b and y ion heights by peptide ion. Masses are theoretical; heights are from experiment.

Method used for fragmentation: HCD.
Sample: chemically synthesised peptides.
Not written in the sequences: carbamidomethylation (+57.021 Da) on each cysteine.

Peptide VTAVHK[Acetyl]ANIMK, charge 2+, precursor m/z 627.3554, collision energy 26
147.113 100 y1
201.123 44 b2
272.160 55 b3
278.153 73 y2
371.229 32 b4
432.240 8 b8²⁺
442.245 52 y7²⁺
491.779 26 y8²⁺
505.280 10 y4
508.288 30 b5
527.297 11 y9²⁺
576.317 37 y5
577.821 9 y10²⁺
678.393 23 b6
746.423 47 y6
749.430 8 b7
863.473 28 b8
883.482 71 y7
976.557 30 b9

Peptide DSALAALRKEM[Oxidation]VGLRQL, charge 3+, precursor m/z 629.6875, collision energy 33
132.102 3 y1
203.066 28 b2
260.160 1 y2
274.103 40 b3
387.187 13 b4
416.262 1 y3
458.225 3 b5
528.296 2 b10²⁺
529.346 2 y4
545.308 1 y9²⁺
586.367 10 y5
623.358 7 y10²⁺
679.900 14 y11²⁺
685.436 5 y6
715.419 43 y12²⁺
750.938 100 y13²⁺
807.480 33 y14²⁺
832.471 2 y7
842.998 16 y15²⁺

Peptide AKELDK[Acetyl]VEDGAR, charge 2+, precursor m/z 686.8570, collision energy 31
175.119 8 y1
200.139 41 b2
303.178 53 y3
329.182 48 b3
418.204 6 y4
442.266 8 b4
547.247 35 y5
557.293 18 b5
646.315 34 y6
651.338 26 y11²⁺
727.398 5 b6
816.421 63 y7
826.467 6 b7
931.448 64 y8
1044.532 69 y9
1173.575 100 y10

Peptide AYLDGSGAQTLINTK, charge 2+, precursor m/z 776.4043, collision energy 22
147.113 7 y1
235.108 74 b2
248.160 15 y2
348.192 27 b3
362.203 61 y3
463.219 25 b4
475.287 34 y4
520.240 7 b5
545.299 5 y11²⁺
588.372 15 y5
602.812 8 y12²⁺
607.272 16 b6
659.354 100 y13²⁺
664.294 6 b7
689.419 24 y6
735.331 12 b8
740.886 11 y14²⁺
817.478 27 y7
863.389 10 b9
888.515 18 y8
945.536 52 y9
964.437 8 b10
1032.568 24 y10
1077.521 13 b11
1089.590 52 y11
1190.605 20 b12
1204.617 72 y12
1304.648 6 b13
1317.701 23 y13
1405.696 3 b14

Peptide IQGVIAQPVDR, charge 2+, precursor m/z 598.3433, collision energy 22
175.119 4 y1
242.150 100 b2
290.146 3 y2
299.171 27 b3
398.240 58 b4
399.727 2 y7²⁺
477.772 2 y9²⁺
486.267 43 y4
511.324 16 b5
541.801 25 y10²⁺
582.361 8 b6
614.326 21 y5
685.363 47 y6
710.420 11 b7
798.447 66 y7
897.515 7 y8
954.537 86 y9
1082.595 1 y10

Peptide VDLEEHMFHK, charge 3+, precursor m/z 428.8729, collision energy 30
147.113 37 y1
215.103 26 b2
284.172 23 y2
350.173 8 y5²⁺
414.695 14 y6²⁺
431.240 19 y3
479.216 32 y7²⁺
535.758 58 y8²⁺
562.281 23 y4
593.271 100 y9²⁺
699.340 35 y5
828.382 27 y6
957.425 31 y7

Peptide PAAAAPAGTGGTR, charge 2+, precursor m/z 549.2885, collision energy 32
169.097 20 b2
175.119 4 y1
240.134 29 b3
311.171 34 b4
358.688 8 y8²⁺
382.208 21 b5
390.210 2 y4
394.206 2 y9²⁺
491.257 1 y5
548.279 4 y6
619.316 4 y7
716.369 100 y8
787.406 24 y9
858.443 18 y10
929.480 22 y11

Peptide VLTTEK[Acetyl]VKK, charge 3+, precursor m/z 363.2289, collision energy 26
147.113 31 y1
213.160 21 b2
272.694 3 y4²⁺
275.208 16 y2
374.276 11 y3
387.740 42 y6²⁺
407.239 19 b7²⁺
438.263 100 y7²⁺
494.806 32 y8²⁺
544.382 19 y4
673.424 53 y5
774.472 45 y6
875.520 16 y7

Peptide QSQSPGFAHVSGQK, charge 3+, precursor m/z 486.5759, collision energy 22
147.113 2 y1
216.098 6 b2
328.180 4 y6²⁺
363.698 4 y7²⁺
419.225 4 y4
437.233 2 y8²⁺
465.743 9 y9²⁺
514.270 100 y10²⁺
518.293 4 y5
557.786 48 y11²⁺
621.815 7 y12²⁺
655.352 3 y6
656.307 2 b13²⁺
665.331 9 y13²⁺
726.389 2 y7
1027.532 1 y10

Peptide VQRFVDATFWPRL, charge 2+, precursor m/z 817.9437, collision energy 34
132.102 2 y1
228.134 19 b2
288.203 2 y2
384.235 24 b3
385.256 26 y3
531.304 5 b4
571.335 11 y4
630.372 4 b5
704.380 7 y11²⁺
718.404 8 y5
745.399 100 b6
752.396 13 b12²⁺
768.410 5 y12²⁺
816.436 5 b7
819.451 9 y6
890.488 90 y7
917.484 14 b8
1005.515 25 y8
1064.552 30 b9
1104.584 17 y9
1250.632 28 b10
1251.652 44 y10

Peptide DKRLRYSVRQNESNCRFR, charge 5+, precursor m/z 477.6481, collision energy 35
175.119 85 y1
239.648 8 y3²⁺
319.663 8 y4²⁺
322.187 85 y2
335.211 23 b5²⁺
376.685 15 y5²⁺
392.232 23 b9³⁺
400.230 8 b3
420.201 100 y6²⁺
434.918 15 b10³⁺
460.259 15 b7²⁺
472.932 38 b11³⁺
484.722 54 y7²⁺
489.241 15 y11³⁺
509.793 23 b8²⁺
515.946 23 b12³⁺
518.251 46 y12³⁺
541.743 54 y8²⁺
544.957 38 b13³⁺
572.606 77 y13³⁺
582.971 38 b14³⁺
587.844 15 b9²⁺
605.773 31 y9²⁺
636.315 15 b15³⁺

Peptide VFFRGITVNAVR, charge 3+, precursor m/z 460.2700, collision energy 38
175.119 82 y1
247.144 8 b2
274.187 15 y2
345.224 28 y3
459.267 100 y4
493.299 9 y9²⁺
550.314 9 b4
558.336 43 y5
566.833 85 y10²⁺
607.335 14 b5
640.367 99 y11²⁺
659.383 41 y6
720.419 14 b6
772.468 9 y7
821.467 24 b7
829.489 49 y8

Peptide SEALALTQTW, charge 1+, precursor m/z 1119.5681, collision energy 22
205.097 3 y1
217.082 1 b2
288.119 12 b3
306.145 19 y2
401.203 20 b4
434.203 21 y3
472.240 87 b5
535.251 48 y4
585.324 100 b6
648.335 39 y5
686.372 78 b7
719.372 24 y6
814.430 51 b8
832.456 10 y7
903.493 7 y8
915.478 89 b9

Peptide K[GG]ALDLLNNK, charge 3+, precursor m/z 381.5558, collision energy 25
147.113 74 y1
244.645 5 y4²⁺
261.156 25 y2
271.650 4 b4²⁺
301.187 9 y5²⁺
314.182 63 b2
375.199 65 y3
427.266 27 b3
488.283 100 y4
542.293 69 b4
601.367 49 y5
655.377 51 b5
716.394 76 y6